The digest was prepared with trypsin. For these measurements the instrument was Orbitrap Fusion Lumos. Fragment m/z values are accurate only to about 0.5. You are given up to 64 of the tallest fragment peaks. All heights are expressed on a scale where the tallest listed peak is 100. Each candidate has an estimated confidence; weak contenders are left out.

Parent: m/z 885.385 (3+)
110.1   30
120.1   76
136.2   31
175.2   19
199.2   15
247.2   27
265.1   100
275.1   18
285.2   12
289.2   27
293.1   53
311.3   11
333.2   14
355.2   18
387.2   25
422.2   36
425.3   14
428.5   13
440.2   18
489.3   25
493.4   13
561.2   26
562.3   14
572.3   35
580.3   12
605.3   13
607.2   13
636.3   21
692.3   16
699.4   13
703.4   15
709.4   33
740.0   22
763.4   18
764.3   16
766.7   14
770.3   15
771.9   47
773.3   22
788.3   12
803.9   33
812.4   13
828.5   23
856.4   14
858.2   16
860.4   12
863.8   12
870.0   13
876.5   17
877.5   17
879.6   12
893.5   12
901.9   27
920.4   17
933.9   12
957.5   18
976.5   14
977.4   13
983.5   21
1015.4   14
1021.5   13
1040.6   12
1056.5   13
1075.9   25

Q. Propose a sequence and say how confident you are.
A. EYFANYFLHM(+15.99)SDVTFHM(+15.99)AENR
Assignment confidence: 99%
Runners-up: nothing close

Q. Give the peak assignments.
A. imm H (110.1) | imm F (120.1) | imm Y (136.2) | y1 (175.2) | a2 (265.1) | b2-H2O (275.1) | y2 (289.2) | b2 (293.1) | y6++ (387.2) | b3-H2O (422.2) | b3 (440.2) | y4 (489.3) | b5-H2O (607.2) | y5 (636.3) | y6 (773.3) | b6 (788.3) | y13++ (803.9) | y14++ (860.4) | p-H2O+++ (879.6) | y7 (920.4) | y15++ (933.9) | y16++ (1015.4) | y8 (1021.5)

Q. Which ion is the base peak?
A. You are looking at a2 at m/z 265.1, which corresponds to the first 2 residues (EY), charge 1+, minus CO.

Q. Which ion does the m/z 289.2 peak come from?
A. The identity of the m/z 289.2 peak is y2: the last 2 residues (NR), charge 1+.

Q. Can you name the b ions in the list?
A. b2, b3 and b6.